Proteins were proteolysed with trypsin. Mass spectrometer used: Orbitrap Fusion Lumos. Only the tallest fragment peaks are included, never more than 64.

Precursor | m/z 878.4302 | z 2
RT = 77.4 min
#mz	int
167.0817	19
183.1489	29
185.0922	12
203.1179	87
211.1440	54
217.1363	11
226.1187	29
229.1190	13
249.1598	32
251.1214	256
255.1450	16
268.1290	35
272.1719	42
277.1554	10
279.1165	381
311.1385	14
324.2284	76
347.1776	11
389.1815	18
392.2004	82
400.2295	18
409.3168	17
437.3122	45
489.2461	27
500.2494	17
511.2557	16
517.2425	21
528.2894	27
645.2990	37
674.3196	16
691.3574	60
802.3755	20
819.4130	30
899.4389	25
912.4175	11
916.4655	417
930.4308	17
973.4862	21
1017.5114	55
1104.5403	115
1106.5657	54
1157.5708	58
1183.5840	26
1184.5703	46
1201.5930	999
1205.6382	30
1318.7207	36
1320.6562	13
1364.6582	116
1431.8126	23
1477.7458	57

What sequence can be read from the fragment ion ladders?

The precursor ion (m/z 878.4302, charge 2+) has a neutral mass of 1754.846 Da.

y series, reading in from the C-terminus, initial value water plus a proton (19.018):
y2 272.1719: +253.1541 = a gap consistent with P + R
y3 400.2295: +128.0576 = Q
y4 528.2894: +128.0599 = Q
y5 691.3574: +163.0680 = Y
y6 819.4130: +128.0556 = Q
y7 916.4655: +97.0525 = P
y8 1017.5114: +101.0459 = T
y9 1104.5403: +87.0289 = S
y10 1201.5930: +97.0527 = P
y11 1364.6582: +163.0652 = Y
y12 1477.7458: +113.0876 = L/I
MH+ minus the last y ion: 278.11 = a gap consistent with D + Y, or F + M

b-ion series, N-terminus onward, starting at 1.007 (a proton):
b2 279.1165: +278.1092 = a gap consistent with D + Y, or F + M
b3 392.2004: +113.0839 = L/I

These steps get as far as [278.1092]LYPSTPQYQQ[253.1541], leaving the gaps open. L = Leu or Ile.

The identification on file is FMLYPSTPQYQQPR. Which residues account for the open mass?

FM weighs 278.109, for the gap of 278.1092.
PR weighs 253.154, for the gap of 253.1541.
The whole peptide comes to 1754.845 Da, against 1754.846 measured.

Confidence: 0.99
Ion assignments:
int(PS-H2O): 167.08
int(PS): 185.09
int(PQ): 226.12
int(LY-CO): 249.16
a2: 251.12
y2-NH3: 255.15
y2: 272.17
int(LY): 277.16
b2: 279.12
int(PQY): 389.18
b3: 392.20
y3: 400.23
y8-H2O^2+: 500.25
int(PQYQ): 517.24
y4: 528.29
int(PQYQQ): 645.30
y5-NH3: 674.32
y5: 691.36
y6: 819.41
y7-NH3: 899.44
y7: 916.47
y8: 1017.51
y9: 1104.54
y10-H2O: 1183.58
y10-NH3: 1184.57
y10: 1201.59
y11: 1364.66
y12: 1477.75